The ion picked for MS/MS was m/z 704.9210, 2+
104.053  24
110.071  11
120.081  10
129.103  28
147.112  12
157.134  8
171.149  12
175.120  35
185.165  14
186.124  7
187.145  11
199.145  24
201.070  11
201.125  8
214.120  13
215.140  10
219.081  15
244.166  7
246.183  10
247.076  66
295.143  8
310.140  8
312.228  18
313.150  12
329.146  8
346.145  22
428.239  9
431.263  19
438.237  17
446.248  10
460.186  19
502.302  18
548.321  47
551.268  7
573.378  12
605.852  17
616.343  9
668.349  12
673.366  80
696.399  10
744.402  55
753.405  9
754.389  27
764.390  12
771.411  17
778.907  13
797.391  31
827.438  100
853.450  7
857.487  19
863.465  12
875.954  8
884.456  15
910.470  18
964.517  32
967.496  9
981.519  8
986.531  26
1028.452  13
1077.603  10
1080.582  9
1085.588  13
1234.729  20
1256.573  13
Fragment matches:
* 171.149 = a2
* 175.120 = y1
* 199.145 = b2
* 312.228 = b3
* 428.239 = y3-H2O
* 446.248 = y3
* 605.852 = y10^2
* 696.399 = parent-NH3^2
* 753.405 = y6-H2O
* 754.389 = y6-NH3
* 771.411 = y6
* 853.450 = y7-NH3
* 967.496 = y8-NH3
* 1080.582 = y9-NH3
* 1234.729 = b11
Sequences that fit:
1. VVLLNVPIDRDR (90%)
Formula: C62H109N19O18
Monoisotopic mass: 1407.8198 Da
Explained intensity: 20%
From protein: Heat shock protein, Hsp20 family (DVU_0657, Q72EC1)
Protein positions: 96-107
Taxon: Nitratidesulfovibrio vulgaris
Neutral mass: 1407.827 Da
Further peaks fit a co-eluting peptide: MDVNPPDKMVELAGNAGQVK (3+, m/z 705.02): y1 147.112, y2 246.183, b2 247.076, b3 346.145, y4 431.263, b4 460.186, y5 502.302, y6 616.343, y7 673.366, y8 744.402, y9 857.487, y10 986.531, b9 1028.452, b11 1256.573

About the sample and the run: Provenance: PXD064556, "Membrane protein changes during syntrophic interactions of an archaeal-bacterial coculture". Organisms in this study: Nitratidesulfovibrio vulgaris str. Hildenborough and Methanococcus maripaludis S2. The sample: material: whole cells; medium: CCMA medium, anaerobic, 37 °C; time: stationary phase. Enzyme used for proteolysis: trypsin. These are HCD spectra acquired on Orbitrap Exploris 480.